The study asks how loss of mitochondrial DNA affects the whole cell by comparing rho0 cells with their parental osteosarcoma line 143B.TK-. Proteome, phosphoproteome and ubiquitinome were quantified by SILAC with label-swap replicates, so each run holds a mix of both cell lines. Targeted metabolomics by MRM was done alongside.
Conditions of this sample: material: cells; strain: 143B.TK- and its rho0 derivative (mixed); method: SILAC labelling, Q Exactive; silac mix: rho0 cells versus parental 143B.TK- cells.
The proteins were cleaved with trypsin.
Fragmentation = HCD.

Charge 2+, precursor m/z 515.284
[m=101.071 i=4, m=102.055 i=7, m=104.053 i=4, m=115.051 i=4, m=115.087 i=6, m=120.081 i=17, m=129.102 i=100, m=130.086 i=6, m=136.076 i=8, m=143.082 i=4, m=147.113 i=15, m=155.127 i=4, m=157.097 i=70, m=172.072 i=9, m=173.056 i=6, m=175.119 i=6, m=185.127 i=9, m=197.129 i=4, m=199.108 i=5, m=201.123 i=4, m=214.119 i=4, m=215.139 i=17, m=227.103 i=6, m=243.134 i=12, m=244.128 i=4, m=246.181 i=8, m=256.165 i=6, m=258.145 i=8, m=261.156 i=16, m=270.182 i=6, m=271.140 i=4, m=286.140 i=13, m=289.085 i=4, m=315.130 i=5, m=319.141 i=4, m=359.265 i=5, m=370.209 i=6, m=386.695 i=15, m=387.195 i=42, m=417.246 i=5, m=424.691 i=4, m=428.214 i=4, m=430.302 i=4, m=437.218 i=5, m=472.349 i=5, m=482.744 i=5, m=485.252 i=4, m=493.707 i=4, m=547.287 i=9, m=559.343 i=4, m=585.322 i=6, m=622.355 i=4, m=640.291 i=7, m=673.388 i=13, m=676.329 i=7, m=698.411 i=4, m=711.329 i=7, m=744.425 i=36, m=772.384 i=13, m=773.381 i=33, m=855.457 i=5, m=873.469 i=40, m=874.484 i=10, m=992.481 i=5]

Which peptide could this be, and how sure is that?
(carb)-IEANEALVK
Chance of being right: 99%

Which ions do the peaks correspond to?
129.102 [a1]; 157.097 [b1]; 873.469 [y8]; 744.425 [y7]; 147.113 [y1]; 286.140 [b2]; 673.388 [y6]; 185.127 [internal-AL]; 246.181 [y2]; 258.145 [a2]; 102.055 [imm(E)]; 130.086 [y1-NH3]; 315.130 [internal-EAN]; 359.265 [y3]; 855.457 [y8-H2O]; 430.302 [y4]; 428.214 [internal-NEAL]; 559.343 [y5]

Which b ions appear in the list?
b1 and b2.

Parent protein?
ATP synthase F(1) complex subunit delta, mitochondrial (ATP5F1D, P30049), residues 157 to 165.